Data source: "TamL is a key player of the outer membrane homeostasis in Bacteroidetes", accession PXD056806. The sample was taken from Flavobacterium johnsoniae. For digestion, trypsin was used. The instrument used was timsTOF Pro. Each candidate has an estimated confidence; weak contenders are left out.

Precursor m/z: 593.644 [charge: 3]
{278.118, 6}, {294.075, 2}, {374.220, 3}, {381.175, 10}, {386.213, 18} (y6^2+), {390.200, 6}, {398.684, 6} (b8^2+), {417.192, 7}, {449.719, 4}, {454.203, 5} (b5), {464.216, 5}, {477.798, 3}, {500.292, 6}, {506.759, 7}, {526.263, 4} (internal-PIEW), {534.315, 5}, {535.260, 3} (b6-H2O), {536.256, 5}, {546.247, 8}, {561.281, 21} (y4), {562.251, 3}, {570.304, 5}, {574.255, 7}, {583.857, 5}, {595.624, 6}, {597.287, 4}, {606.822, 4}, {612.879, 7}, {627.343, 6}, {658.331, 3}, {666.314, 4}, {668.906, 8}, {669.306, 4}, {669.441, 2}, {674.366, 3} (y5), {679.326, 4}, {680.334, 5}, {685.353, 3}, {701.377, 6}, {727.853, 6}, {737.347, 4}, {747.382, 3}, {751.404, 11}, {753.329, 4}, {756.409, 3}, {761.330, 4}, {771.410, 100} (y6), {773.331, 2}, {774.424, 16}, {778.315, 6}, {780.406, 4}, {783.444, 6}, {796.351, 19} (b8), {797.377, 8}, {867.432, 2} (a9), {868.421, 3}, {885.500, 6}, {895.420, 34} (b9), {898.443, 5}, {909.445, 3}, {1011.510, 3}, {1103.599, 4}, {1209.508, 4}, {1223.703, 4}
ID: ASHGTVDQVIPIEWAR [0.90]
Molecular formula: C79H123N23O24
Calculated mass: 1777.9111 Da
Matched intensity: 44%
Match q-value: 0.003
Neutral mass: 1777.910 Da
Specificity: one end was not made by the enzyme
Order taken from the database: A1-T5, V6-Q8, E13-R16